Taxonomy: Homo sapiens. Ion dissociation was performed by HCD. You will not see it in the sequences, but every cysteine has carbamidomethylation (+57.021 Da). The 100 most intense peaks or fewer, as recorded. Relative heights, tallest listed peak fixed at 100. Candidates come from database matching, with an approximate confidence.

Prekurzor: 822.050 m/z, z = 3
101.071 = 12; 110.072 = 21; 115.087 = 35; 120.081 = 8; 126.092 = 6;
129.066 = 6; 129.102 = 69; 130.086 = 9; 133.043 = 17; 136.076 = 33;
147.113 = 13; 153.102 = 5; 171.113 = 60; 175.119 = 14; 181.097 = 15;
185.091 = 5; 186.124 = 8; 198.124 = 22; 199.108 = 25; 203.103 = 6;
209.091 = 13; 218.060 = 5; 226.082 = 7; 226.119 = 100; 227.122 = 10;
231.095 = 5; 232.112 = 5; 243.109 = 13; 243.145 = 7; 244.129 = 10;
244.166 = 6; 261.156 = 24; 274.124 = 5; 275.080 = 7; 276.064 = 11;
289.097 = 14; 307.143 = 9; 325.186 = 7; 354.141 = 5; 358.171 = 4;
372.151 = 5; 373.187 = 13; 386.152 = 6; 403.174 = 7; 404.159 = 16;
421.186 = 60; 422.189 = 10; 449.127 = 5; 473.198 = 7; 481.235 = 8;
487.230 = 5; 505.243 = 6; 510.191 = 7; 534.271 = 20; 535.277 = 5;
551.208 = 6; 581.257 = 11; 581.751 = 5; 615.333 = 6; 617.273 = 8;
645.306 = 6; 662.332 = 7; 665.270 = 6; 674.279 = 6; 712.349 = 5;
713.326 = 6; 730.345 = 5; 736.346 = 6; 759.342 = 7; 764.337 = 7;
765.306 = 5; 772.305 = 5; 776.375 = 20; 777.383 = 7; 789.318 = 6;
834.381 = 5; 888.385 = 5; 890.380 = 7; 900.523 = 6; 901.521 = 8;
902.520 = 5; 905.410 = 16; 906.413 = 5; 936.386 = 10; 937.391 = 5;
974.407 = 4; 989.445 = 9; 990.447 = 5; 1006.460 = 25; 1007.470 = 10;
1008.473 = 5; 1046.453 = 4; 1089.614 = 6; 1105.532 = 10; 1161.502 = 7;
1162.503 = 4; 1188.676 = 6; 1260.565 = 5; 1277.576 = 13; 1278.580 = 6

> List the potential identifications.
1. PTPQFGGKDCVGDVTENQICNK 99%

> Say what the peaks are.
129.102 [y1-H2O+]; 171.113 [a2+]; 421.186 [y3+]; 1006.460 [y8+]; 199.108 [b2+]; 261.156 [y2+]; 776.375 [y6+]; 534.271 [y4+]; 133.043 [imm C(cam)]; 905.410 [y7+]; 404.159 [y3-NH3+]; 181.097 [b2-H2O+]; 1277.576 [y11+]; 373.187 [int(PQF)]; 147.113 [y1+]; 101.071 [imm Q]; 244.129 [y2-NH3+]; 1007.470 [y8+ isotope]; 422.189 [y3+ isotope]; 1105.532 [y9+]; 989.445 [y8-NH3+]; 130.086 [y1-NH3+]; 120.081 [imm F]; 662.332 [y5+]; 473.198 [int(TENQ)]; 243.145 [y2-H2O+]; 759.342 [y6-NH3+]; 403.174 [y3-H2O+]; 777.383 [y6+ isotope]; 1278.580 [y11+ isotope]; 645.306 [y5-NH3+]; 487.230 [int(PQFGG)]; 372.151 [int(ENQ)]; 888.385 [y7-NH3+]; 1260.565 [y11-NH3+]; 906.413 [y7+ isotope]; 990.447 [y8-NH3+ isotope]; 1008.473 [y8+ 2nd isotope]; 535.277 [y4+ isotope]; 354.141 [int(ENQ-H2O)]; 358.171 [int(GGKD)]